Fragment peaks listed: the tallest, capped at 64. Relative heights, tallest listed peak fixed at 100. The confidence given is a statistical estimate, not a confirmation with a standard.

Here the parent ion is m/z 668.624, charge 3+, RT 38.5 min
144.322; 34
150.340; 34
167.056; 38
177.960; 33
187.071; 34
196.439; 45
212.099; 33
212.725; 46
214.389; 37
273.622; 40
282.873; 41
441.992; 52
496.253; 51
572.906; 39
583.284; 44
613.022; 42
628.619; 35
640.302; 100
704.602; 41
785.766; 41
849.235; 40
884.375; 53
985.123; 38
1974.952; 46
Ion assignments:
- y4, 496.253
- y5 +S, 583.284
- y6 +G, 640.302
- y8 +DE, 884.375
Rank 1: VQRFTEDDEDEGSFSSR
Assignment confidence: fairly high, 90%
Formula: C82H122N24O35; Explained intensity: 24%; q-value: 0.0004; From protein: ADP-ribosylation factor GTPase-activating protein 3 (ARFGAP3, A0A671VU95); Species: Sparus aurata; Precursor neutral mass: 2002.850 Da

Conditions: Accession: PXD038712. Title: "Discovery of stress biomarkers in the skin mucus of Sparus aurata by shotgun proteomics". Sample species: Sparus aurata. The protease here was trypsin. Run on Q Exactive.